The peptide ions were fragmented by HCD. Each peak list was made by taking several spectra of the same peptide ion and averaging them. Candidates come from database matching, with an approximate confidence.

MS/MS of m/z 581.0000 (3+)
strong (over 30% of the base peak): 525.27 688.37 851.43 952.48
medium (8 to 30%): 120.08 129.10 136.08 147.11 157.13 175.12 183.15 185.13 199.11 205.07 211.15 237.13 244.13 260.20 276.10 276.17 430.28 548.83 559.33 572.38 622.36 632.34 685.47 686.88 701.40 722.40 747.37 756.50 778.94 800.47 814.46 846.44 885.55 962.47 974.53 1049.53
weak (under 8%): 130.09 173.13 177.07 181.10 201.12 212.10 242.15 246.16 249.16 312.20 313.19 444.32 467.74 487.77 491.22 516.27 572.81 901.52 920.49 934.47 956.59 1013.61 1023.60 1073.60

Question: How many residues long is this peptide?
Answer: Number of residues: 17.

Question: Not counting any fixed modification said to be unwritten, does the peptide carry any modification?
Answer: Nope.

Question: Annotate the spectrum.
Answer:
b2 185.13
a2 157.13
y14²⁺ 722.40
y9 974.53
y8 846.44
y1 175.12
y15²⁺ 778.94
y7 747.37
y4-NH3²⁺ 244.13
y6 632.34
y16²⁺ 814.46
y2 276.17
y12²⁺ 622.36
y13²⁺ 686.88
y10 1073.60
y9²⁺ 487.77

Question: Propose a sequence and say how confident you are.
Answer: IAIAEGLVKVDGAVETR 99%

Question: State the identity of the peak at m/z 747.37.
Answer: mz=747.37; ion=y7; description=the last 7 residues (DGAVETR), charge 1+